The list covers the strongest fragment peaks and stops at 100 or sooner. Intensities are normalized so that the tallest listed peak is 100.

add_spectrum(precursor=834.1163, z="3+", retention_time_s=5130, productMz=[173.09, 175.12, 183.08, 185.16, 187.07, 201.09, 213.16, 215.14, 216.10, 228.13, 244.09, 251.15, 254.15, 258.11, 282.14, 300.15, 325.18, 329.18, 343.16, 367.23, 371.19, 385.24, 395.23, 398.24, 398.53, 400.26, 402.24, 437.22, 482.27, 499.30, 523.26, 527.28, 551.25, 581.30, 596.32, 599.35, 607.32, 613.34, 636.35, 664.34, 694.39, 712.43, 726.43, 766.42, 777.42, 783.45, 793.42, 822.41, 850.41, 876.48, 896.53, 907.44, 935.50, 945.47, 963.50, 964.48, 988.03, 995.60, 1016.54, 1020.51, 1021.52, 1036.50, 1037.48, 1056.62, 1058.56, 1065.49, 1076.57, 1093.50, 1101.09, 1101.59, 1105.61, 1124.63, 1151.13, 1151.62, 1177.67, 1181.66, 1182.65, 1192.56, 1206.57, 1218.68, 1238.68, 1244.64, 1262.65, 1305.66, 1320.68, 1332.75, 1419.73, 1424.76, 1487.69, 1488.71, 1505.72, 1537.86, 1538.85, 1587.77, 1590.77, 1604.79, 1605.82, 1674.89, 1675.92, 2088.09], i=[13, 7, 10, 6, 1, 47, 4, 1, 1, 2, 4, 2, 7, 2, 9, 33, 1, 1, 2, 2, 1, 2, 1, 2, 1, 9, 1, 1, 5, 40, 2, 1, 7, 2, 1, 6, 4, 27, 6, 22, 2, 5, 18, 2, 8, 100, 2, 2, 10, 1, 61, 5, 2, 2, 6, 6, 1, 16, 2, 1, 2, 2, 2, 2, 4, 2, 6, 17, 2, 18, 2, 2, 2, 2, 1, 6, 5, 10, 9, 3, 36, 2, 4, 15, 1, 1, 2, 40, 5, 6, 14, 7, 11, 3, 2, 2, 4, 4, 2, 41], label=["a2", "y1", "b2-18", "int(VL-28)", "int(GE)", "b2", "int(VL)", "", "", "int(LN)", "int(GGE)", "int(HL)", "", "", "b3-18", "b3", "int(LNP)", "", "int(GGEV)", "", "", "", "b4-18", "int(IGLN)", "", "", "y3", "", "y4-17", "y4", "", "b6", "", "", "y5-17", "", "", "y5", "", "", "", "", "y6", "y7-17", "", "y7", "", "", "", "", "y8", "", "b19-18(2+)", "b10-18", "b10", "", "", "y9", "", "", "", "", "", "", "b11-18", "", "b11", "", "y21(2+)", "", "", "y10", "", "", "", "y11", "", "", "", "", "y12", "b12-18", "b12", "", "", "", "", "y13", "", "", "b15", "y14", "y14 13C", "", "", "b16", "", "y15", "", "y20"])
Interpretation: EAVLGGGLEHLWGGEVIGLNPNIR [near certain]
Mods: none; Elemental formula: C112H178N32O33; Intensity explained: 72%; Bond coverage: 18 of 23; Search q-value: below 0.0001
Another precursor seems to contribute: NTIVVVHSTGPIILETILAQPGVK, 3+, precursor 833.82. Ions: b2 216.10, b3 329.18, y4 400.26, y6 599.35, y7 712.43, b12 1218.68

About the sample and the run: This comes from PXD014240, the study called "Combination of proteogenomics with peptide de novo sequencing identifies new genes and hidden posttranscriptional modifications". The sample is from Sordaria macrospora. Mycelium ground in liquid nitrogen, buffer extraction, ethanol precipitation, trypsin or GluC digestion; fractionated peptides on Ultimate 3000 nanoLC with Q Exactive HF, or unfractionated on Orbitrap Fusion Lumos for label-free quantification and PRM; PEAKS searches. Cleavage enzyme: trypsin.